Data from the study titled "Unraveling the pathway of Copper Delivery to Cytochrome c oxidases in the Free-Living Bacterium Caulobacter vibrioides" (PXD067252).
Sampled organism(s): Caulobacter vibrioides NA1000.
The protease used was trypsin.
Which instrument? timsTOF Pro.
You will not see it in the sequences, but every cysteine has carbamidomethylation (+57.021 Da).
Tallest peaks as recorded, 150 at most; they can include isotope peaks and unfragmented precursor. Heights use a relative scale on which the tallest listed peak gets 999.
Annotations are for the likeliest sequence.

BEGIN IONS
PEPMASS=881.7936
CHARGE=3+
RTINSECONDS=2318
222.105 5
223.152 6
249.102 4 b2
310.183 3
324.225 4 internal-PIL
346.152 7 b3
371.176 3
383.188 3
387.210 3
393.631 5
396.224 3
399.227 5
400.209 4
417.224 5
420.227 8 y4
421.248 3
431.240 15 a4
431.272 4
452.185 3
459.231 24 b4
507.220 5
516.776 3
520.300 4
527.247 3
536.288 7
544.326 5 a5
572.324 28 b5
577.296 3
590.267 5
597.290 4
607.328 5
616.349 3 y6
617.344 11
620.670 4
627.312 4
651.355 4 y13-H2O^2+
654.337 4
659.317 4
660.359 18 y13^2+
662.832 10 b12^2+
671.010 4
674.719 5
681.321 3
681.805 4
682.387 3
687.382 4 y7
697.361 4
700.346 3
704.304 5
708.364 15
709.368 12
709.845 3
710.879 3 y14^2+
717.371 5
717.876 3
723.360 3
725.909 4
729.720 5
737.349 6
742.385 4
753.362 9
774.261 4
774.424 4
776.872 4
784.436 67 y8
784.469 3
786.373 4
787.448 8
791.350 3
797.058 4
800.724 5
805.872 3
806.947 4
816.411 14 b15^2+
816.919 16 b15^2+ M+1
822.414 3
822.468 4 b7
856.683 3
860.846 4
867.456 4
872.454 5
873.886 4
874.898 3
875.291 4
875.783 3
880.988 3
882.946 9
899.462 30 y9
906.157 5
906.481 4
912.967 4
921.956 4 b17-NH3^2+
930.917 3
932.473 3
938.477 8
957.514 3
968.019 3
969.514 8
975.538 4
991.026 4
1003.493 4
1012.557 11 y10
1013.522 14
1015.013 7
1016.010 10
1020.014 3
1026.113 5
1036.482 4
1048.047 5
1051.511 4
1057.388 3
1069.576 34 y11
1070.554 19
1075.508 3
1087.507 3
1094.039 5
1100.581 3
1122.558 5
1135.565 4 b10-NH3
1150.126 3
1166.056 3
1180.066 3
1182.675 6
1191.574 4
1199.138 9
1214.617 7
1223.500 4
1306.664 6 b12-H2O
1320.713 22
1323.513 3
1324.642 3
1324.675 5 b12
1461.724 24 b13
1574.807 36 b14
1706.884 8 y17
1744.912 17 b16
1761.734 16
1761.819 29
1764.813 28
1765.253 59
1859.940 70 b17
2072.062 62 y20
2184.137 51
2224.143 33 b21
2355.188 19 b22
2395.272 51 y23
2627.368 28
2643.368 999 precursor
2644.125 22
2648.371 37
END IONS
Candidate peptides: {"[-17.0265]-QHPILHIDNTATHLGLDPAPVMAAK": "probable"}
Error: -1.9 ppm | Matched intensity: 67% | Cleavages seen: 17 of 24 | Source protein: Glycosyltransferase hfsG (hfsG, A0A0H3C998) | Taxon: Caulobacter vibrioides | Observed mass: 2642.359 Da | Residues the ladder does not order: Q1-H2, H6-I7, N9-A11, P20-V21, A23-K25